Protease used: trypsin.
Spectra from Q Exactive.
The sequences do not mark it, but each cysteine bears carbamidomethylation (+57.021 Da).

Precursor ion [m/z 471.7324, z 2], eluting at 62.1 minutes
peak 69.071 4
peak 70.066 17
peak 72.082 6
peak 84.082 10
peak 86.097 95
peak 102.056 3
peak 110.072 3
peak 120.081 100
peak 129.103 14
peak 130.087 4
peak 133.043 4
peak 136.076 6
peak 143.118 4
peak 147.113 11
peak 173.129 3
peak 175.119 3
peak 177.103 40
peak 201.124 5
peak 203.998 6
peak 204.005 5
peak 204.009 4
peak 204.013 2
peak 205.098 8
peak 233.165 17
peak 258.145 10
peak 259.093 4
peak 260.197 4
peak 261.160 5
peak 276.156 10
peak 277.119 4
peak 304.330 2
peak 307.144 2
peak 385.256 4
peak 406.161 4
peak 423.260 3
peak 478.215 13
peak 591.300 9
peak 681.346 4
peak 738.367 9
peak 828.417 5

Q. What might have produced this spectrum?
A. GFFLSDEK
Probability correct: 99%

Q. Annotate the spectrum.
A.
ion	m/z
y1	147.113
y2	276.156
y4	478.215
y5	591.300
y6	738.367
b2	205.098
y1-H2O	129.103
y1-NH3	130.087
y2-H2O	258.145
a2	177.103
internal LS-CO	173.129
internal LS	201.124
internal FL-CO	233.165
internal FL	261.160
immonium K-NH3	84.082
immonium L/I	86.097
immonium E	102.056
immonium F	120.081

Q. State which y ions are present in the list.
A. y1, y2, y4, y5 and y6.

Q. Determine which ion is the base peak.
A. The peak at m/z 120.081 is the ion immonium F, which here means the immonium ion of phenylalanine.

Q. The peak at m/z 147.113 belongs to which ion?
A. m/z 147.113 is identified as y1, representing the last residue (K), charge 1+.

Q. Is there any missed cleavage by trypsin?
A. The peptide contains none.